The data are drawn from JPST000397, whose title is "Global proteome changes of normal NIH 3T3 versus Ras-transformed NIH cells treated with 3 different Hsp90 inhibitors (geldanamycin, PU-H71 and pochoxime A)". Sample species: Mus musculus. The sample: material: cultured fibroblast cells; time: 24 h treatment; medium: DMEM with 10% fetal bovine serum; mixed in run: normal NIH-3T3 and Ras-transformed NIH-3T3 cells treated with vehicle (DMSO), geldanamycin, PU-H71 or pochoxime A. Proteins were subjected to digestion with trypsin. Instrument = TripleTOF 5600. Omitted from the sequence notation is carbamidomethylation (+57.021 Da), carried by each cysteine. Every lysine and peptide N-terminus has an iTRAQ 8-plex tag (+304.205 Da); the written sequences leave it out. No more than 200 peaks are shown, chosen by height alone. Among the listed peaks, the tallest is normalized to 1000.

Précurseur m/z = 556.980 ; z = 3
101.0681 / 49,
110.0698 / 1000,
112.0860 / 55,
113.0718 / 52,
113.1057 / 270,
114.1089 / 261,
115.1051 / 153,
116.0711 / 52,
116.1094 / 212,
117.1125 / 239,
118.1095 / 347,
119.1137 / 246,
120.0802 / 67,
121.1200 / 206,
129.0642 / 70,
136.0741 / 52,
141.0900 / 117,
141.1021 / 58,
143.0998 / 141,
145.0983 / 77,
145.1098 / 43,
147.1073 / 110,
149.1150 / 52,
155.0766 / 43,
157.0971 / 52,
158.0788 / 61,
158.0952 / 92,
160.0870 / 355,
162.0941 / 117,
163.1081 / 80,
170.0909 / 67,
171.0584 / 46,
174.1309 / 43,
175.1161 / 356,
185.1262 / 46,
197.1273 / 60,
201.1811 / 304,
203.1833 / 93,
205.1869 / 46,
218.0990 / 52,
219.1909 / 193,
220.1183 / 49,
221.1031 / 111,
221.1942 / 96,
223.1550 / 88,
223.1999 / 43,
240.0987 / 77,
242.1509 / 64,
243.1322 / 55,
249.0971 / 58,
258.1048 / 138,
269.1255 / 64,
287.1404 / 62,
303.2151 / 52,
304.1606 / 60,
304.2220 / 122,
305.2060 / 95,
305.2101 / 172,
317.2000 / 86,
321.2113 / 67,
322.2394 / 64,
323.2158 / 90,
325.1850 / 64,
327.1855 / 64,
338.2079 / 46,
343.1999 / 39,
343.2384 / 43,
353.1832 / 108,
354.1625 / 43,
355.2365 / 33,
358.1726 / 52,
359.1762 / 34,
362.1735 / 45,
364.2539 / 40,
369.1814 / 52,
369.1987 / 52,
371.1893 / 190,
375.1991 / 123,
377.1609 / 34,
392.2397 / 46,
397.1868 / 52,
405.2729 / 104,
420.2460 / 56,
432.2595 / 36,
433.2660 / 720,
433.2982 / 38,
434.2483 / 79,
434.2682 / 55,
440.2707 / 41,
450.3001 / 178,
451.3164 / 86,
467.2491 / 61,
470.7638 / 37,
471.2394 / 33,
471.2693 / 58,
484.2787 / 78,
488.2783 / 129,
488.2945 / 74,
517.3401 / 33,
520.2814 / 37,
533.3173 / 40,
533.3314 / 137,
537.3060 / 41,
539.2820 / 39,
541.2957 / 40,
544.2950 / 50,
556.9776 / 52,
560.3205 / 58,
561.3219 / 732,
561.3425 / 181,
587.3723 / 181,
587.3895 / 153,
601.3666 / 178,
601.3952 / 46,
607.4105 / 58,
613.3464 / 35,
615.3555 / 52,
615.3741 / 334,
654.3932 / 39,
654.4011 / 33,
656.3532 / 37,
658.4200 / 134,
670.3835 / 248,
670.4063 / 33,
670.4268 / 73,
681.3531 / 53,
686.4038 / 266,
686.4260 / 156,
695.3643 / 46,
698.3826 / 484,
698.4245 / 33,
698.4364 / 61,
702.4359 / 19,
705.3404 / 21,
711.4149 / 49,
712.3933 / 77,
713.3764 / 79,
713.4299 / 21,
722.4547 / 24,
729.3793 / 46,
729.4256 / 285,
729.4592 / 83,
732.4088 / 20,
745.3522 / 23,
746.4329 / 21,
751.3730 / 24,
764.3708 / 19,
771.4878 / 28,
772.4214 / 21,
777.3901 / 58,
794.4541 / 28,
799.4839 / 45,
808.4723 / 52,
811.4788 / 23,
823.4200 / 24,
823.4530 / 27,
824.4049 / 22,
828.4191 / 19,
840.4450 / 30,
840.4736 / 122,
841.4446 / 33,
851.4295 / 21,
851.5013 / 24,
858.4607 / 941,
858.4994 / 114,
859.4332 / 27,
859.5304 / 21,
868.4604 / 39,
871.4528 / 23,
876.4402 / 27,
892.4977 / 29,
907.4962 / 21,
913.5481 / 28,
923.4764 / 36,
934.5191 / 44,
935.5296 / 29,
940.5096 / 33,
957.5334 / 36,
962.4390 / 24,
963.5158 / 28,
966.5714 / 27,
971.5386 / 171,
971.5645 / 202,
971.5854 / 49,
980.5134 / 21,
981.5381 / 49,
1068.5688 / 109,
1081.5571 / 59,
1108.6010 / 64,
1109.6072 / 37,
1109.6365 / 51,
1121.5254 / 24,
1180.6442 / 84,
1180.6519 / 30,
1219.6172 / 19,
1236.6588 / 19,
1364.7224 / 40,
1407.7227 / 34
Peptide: QQHIEQLLAER (0.99)
Mods: only the fixed ones | Bond coverage: 10 of 10 | Observed mass: 1667.918 Da
Annotated peaks:
m/z 110.0698: immonium H
m/z 858.4607: y7+
m/z 561.3219: b2+
m/z 433.2660: b1+
m/z 698.3826: b3+
m/z 175.1161: y1+
m/z 118.1095: reporter ion
m/z 729.4256: y6+
m/z 113.1057: reporter ion
m/z 114.1089: reporter ion
m/z 670.3835: a3+
m/z 119.1137: reporter ion
m/z 117.1125: reporter ion
m/z 116.1094: reporter ion
m/z 121.1200: reporter ion
m/z 971.5645: y8+
m/z 371.1893: internal IEQ
m/z 601.3666: y5+
m/z 305.2101: cleaved tag
m/z 115.1051: reporter ion
m/z 258.1048: internal EQ
m/z 533.3314: a2+
m/z 488.2783: y4+
m/z 375.1991: y3+
m/z 840.4736: y7-H2O+
m/z 1068.5688: b6+
m/z 405.2729: a1+
m/z 158.0952: y1-NH3+
m/z 712.3933: y6-NH3+
m/z 1108.6010: y9+
m/z 287.1404: y2-NH3+
m/z 304.1606: y2+
m/z 434.2682: b1+ iso1
m/z 243.1322: internal IE
m/z 112.0860: immonium R-NH3
m/z 681.3531: b3-NH3+
m/z 556.9776: precursor+++
m/z 358.1726: y3-NH3+
m/z 544.2950: b2-NH3+
m/z 711.4149: y6-H2O+
m/z 185.1262: internal LA
m/z 1109.6072: y9+ iso1
m/z 470.7638: b5++
m/z 923.4764: b5-NH3+
m/z 841.4446: y7-NH3+
m/z 940.5096: b5+
m/z 794.4541: b4-NH3+
m/z 811.4788: b4+
m/z 1219.6172: y10-NH3+
m/z 1236.6588: y10+